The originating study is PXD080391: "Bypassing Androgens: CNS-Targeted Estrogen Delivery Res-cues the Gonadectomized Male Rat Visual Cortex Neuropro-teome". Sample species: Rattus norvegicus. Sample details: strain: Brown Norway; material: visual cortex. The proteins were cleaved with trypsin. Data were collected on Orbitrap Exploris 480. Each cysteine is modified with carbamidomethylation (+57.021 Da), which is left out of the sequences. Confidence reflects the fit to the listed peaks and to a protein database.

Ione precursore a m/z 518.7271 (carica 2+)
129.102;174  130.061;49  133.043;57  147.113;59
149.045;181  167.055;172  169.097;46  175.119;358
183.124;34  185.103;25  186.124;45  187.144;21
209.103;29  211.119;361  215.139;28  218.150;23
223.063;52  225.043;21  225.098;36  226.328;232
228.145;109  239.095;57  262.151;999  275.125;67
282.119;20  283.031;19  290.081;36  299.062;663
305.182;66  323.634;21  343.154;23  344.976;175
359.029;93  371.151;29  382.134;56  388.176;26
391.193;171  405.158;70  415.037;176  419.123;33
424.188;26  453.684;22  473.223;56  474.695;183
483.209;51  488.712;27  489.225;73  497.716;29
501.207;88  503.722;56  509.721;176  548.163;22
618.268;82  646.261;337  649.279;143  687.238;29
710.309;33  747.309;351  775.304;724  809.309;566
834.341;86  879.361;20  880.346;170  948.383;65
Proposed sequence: ARCEEESR
Assignment confidence: 0.99
Close rivals: -
PTMs: only the fixed ones; Molecular formula: C38H65N15O17S; Theoretical neutral mass: 1035.4404 Da; Precursor error: -0.7 ppm; Intensity explained: 60%; Bonds covered: 6 of 7; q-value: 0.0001; Species: Rattus norvegicus; Neutral mass: 1035.440 Da; Order not shown by the fragments: none
Ion assignments:
y2 262.151
b6 775.304
y6 809.309
b2-NH3 211.119
y1 175.119
a6 747.309
b5 646.261
y7-NH3(2+) 474.695
precursor-H2O(2+) 509.721
y3 391.193
y5 649.279
b2 228.145
a5 618.268
y6(2+) 405.158
y7-NH3 948.383
Imm-C(cam) 133.043
y7(2+) 483.209
CE internal 290.081
CEE internal 419.123
b3-NH3 371.151
b3 388.176
CEEE internal 548.163
b5(2+) 323.634